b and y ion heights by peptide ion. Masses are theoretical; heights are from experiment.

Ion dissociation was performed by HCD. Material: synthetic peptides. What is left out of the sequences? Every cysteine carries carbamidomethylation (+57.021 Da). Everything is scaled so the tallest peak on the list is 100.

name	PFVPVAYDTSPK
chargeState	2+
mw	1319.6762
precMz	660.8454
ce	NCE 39
1) 147.113 21 = y1
2) 244.166 30 = y2
3) 245.128 100 = b2
4) 331.198 4 = y3
5) 344.197 8 = b3
6) 432.245 14 = y4
7) 547.272 10 = y5
8) 710.336 7 = y6
9) 781.373 16 = y7
10) 880.441 4 = y8
11) 977.494 26 = y9

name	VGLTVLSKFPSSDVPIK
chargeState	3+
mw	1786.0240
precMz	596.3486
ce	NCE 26
1) 147.113 22 = y1
2) 157.097 17 = b2
3) 270.181 16 = b3
4) 357.250 15 = y3
5) 371.229 24 = b4
6) 421.735 32 = y8++
7) 456.318 10 = y4
8) 470.297 12 = b5
9) 495.269 10 = y9++
10) 559.316 18 = y10++
11) 602.832 38 = y11++
12) 659.374 89 = y12++
13) 708.909 64 = y13++
14) 715.898 19 = b14++
15) 745.409 7 = y7
16) 759.432 100 = y14++
17) 815.974 19 = y15++
18) 842.462 58 = y8
19) 844.485 59 = y16++
20) 989.530 12 = y9

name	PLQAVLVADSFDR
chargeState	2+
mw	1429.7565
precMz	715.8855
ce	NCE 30
1) 175.119 30 = y1
2) 211.144 41 = b2
3) 339.203 71 = b3
4) 410.240 70 = b4
5) 509.308 32 = b5
6) 524.246 27 = y4
7) 622.392 15 = b6
8) 639.273 19 = y5
9) 710.310 47 = y6
10) 721.461 6 = b7
11) 809.379 59 = y7
12) 922.463 100 = y8
13) 1021.531 47 = y9
14) 1092.568 55 = y10
15) 1220.627 42 = y11
16) 1333.711 6 = y12

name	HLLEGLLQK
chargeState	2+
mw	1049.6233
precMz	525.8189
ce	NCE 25
1) 147.113 17 = y1
2) 251.150 100 = b2
3) 275.171 13 = y2
4) 332.195 1 = b6++
5) 364.234 9 = b3
6) 388.255 6 = y3
7) 388.737 4 = b7++
8) 452.766 1 = b8++
9) 457.289 1 = y8++
10) 493.277 6 = b4
11) 501.340 1 = y4
12) 550.298 3 = b5
13) 558.361 9 = y5
14) 663.382 15 = b6
15) 687.404 10 = y6
16) 776.466 13 = b7
17) 800.488 56 = y7
18) 904.525 8 = b8
19) 913.572 18 = y8

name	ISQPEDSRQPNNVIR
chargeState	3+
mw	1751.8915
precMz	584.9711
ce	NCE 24
1) 175.119 1 = y1
2) 201.123 3 = b2
3) 288.203 1 = y2
4) 329.182 2 = b3
5) 356.709 1 = y6++
6) 498.789 1 = y8++
7) 501.314 1 = y4
8) 521.252 1 = b9++
9) 542.305 6 = y9++
10) 555.277 1 = b5
11) 599.818 2 = y10++
12) 664.339 2 = y11++
13) 670.304 1 = b6
14) 712.410 1 = y6
15) 712.866 100 = y12++
16) 733.355 1 = b13++
17) 776.895 10 = y13++
18) 820.411 19 = y14++

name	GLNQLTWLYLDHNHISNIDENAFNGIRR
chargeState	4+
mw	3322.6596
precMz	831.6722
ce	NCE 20
1) 171.113 9 = b2
2) 175.119 3 = y1
3) 285.156 8 = b3
4) 413.214 13 = b4
5) 526.298 19 = b5
6) 538.783 5 = y9++
7) 627.346 9 = b6
8) 652.839 3 = y11++
9) 708.011 4 = y18+++
10) 745.705 8 = y19+++
11) 753.376 7 = y13++
12) 784.896 13 = b13++
13) 800.060 23 = y20+++
14) 809.918 3 = y14++
15) 813.425 9 = b7
16) 837.754 27 = y21+++
17) 899.781 40 = y22+++
18) 926.509 3 = b8
19) 933.463 100 = y23+++
20) 971.158 43 = y24+++
21) 1003.999 4 = y17++
22) 1013.844 15 = y25+++
23) 1051.859 10 = y26+++
24) 1199.586 3 = y20++
25) 1454.743 3 = b12

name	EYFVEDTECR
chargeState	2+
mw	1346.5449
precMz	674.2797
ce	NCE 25
1) 175.119 3 = y1
2) 293.113 35 = b2
3) 335.150 8 = y2
4) 405.158 1 = y6++
5) 440.182 24 = b3
6) 454.693 5 = y7++
7) 464.192 6 = y3
8) 528.227 10 = y8++
9) 539.250 5 = b4
10) 565.240 16 = y4
11) 609.758 2 = y9++
12) 668.293 2 = b5
13) 680.267 43 = y5
14) 783.320 1 = b6
15) 809.309 100 = y6
16) 884.367 1 = b7
17) 908.378 52 = y7
18) 1055.446 40 = y8
19) 1218.510 1 = y9